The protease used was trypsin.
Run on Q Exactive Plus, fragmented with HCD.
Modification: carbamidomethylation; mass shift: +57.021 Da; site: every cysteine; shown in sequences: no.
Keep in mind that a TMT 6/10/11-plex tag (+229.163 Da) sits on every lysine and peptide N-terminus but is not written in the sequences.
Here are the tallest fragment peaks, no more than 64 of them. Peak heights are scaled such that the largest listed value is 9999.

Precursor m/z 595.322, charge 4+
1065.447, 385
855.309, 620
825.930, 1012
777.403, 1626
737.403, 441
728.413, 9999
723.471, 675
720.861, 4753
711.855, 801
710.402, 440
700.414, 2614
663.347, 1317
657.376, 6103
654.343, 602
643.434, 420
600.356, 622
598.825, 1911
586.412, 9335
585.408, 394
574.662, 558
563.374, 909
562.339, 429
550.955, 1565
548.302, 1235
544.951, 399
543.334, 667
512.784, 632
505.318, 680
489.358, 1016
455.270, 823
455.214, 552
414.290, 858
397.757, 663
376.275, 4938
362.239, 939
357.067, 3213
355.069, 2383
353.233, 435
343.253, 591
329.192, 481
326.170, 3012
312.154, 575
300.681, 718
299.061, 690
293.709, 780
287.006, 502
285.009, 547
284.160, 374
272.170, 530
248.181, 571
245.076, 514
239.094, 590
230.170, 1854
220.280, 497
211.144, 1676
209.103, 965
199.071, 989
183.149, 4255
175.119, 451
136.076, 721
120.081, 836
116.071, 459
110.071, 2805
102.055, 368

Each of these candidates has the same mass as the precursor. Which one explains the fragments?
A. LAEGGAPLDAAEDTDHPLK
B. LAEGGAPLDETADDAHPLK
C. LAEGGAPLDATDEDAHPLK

B, peptide LAEGGAPLDETADDAHPLK. In terms of matched b and y ions, the counts are 17 for A, 22 for B and 19 for C.

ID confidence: confident
Fragment annotation:
728.413  b6
586.412  y3
657.376  b5
376.275  y1
720.861  y11^2
183.149  internal-PL-CO
326.170  internal-PLD
110.071  immonium H
700.414  a6
598.825  y9^2
230.170  intact tag
211.144  internal-PL
777.403  y12^2
550.955  y13^3
663.347  y10^2
548.302  y8^2
489.358  y2
825.930  y13^2
209.103  internal-AH
362.239  y4^2
414.290  b2
455.270  y6^2
711.855  y11-H2O^2
293.709  y3^2
723.471  y4
543.334  b3
397.757  y5^2
512.784  y7^2
600.356  b4
654.343  y10-H2O^2
343.253  b1
455.214  internal-PLDE
245.076  internal-DE
710.402  b6-H2O
102.055  immonium E